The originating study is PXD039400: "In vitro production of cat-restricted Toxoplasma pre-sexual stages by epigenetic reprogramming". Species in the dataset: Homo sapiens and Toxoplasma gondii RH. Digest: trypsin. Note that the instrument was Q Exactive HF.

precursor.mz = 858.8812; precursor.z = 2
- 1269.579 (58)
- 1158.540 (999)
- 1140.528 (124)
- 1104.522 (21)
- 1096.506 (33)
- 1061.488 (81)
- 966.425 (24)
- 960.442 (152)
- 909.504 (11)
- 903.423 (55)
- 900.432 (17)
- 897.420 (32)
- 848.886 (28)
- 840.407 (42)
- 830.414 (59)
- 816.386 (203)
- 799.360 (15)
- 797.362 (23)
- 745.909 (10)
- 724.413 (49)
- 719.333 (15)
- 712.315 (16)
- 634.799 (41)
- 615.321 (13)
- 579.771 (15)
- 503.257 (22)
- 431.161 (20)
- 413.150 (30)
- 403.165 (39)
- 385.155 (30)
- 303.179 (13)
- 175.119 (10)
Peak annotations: 175.12 y1 +R | 303.18 y2 +Q | 503.26 y4 +AE | 719.33 y6 +SE | 816.39 y7 +P | 903.42 y8 +S | 960.44 y9 +G | 1061.49 y10 +T | 1158.54 y11 +P | 579.77 y11^2 | 431.16 b4 | 799.36 y7-NH3 | 1140.53 y11-H2O | 1269.58 y12-NH3 | 634.80 y12-H2O^2 | 413.15 b4-H2O | 403.17 a4
Sequence: C[Pyro-carbamidomethyl]SSIQPTGSPSEAEQR
Certainty: medium